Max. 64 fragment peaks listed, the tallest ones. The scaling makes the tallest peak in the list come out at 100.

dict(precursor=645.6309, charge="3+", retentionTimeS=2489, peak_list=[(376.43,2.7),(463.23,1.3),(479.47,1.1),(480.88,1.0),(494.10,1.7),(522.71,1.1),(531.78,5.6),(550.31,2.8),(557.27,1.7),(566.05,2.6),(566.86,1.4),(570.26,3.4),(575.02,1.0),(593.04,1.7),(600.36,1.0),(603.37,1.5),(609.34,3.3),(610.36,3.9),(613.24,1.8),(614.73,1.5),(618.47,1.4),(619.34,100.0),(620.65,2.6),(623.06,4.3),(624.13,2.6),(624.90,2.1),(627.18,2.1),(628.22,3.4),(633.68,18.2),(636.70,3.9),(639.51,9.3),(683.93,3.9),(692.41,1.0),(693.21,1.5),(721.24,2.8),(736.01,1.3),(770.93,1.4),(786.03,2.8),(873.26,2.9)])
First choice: [+229.1629]-LIGSC[+57.0215]TNSSYEDM[+15.9949]GR
Estimated probability: 90%
Mass error: -0.2 ppm | Bonds covered: 3 of 14 | From protein: Aconitate hydratase, mitochondrial (Aco2, Q99KI0) | Cleavage: one end was not made by the enzyme
Peak annotations: parent-18^3 (639.51), b8^2 (531.78), y5 (623.06), y7 (873.26), b11^2 (721.24)

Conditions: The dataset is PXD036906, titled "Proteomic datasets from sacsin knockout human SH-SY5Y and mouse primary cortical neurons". The material is from Mus musculus. The digest was prepared with trypsin. Fragmentation method: CID. Fragment tolerance: 0.5 m/z.